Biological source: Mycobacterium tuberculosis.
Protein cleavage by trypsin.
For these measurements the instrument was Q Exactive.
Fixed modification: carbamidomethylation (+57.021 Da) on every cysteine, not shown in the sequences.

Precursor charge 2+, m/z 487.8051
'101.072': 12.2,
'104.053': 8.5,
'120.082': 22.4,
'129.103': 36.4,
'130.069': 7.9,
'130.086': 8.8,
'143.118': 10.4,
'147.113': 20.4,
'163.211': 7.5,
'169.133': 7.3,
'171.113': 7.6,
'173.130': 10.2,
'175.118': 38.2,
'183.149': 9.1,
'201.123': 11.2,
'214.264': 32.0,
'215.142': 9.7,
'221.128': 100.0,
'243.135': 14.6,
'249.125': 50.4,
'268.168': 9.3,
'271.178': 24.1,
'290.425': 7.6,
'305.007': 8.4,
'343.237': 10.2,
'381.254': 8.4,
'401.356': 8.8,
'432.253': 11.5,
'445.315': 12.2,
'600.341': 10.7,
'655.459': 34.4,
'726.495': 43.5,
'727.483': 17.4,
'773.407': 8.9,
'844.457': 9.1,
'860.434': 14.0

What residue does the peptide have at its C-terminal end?
Lysine, i.e. K.

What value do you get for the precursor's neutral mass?
973.596 Da, i.e. (m/z − 1.00728) × 2.

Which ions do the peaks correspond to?
Imm-F at 120.082 | y(1)-H2O at 129.103 | y(1)-NH3 at 130.086 | LG-CO internal at 143.118 | y(1) at 147.113 | LG internal at 171.113 | a(2) at 221.128 | b(2) at 249.125 | PLG internal at 268.168 | PLGL internal at 381.254 | y(4) at 445.315 | y(6) at 655.459 | y(7) at 726.495

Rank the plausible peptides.
TFAPLGLKK (very strong, 99%)

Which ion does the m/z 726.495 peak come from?
The ion y(7) accounts for m/z 726.495: the last 7 residues (APLGLKK), charge 1+.

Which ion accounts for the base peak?
The signal at m/z 221.128 corresponds to a(2), namely the first 2 residues (TF), charge 1+, minus CO.

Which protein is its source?
KanY protein (A4S10_03888, A0A045J8E2), residues 122 to 130.

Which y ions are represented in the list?
y1, y4, y6 and y7.